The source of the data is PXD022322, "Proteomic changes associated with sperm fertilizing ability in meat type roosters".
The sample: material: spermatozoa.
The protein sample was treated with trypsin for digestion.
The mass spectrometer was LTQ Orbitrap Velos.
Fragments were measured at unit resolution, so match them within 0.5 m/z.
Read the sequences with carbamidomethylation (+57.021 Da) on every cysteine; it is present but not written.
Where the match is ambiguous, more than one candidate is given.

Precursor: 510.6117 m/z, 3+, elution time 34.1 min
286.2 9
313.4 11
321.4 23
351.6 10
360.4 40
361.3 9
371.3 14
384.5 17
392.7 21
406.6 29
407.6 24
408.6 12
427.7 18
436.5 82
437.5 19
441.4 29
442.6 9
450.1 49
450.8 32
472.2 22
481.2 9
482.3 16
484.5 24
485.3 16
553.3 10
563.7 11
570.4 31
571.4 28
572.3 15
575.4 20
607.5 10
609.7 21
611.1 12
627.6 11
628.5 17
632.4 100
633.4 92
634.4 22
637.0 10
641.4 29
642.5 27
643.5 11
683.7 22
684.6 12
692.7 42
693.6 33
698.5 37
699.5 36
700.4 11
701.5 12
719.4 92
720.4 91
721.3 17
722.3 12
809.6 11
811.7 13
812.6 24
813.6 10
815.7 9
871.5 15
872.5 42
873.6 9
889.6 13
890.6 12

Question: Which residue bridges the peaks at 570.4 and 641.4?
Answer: The peaks are 71.0 apart, matching alanine (A) with residue mass 71.0.

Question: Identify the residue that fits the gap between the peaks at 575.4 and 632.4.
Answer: The interval measures 57.0 and matches glycine (G), residue mass 57.0.

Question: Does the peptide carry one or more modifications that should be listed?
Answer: No, none to report.

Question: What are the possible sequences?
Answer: KELQAAGLSGDALEK, firm, 99%

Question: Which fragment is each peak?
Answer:
- 321.4: b6(2+)
- 360.4: y7(2+)
- 371.3: b3
- 450.1: b9(2+)
- 482.3: b4-NH3
- 570.4: b5
- 575.4: y5
- 632.4: y6
- 637.0: y13(2+)
- 641.4: b6
- 692.7: b14(2+)
- 698.5: b7
- 701.5: y14(2+)
- 719.4: y7
- 889.6: y9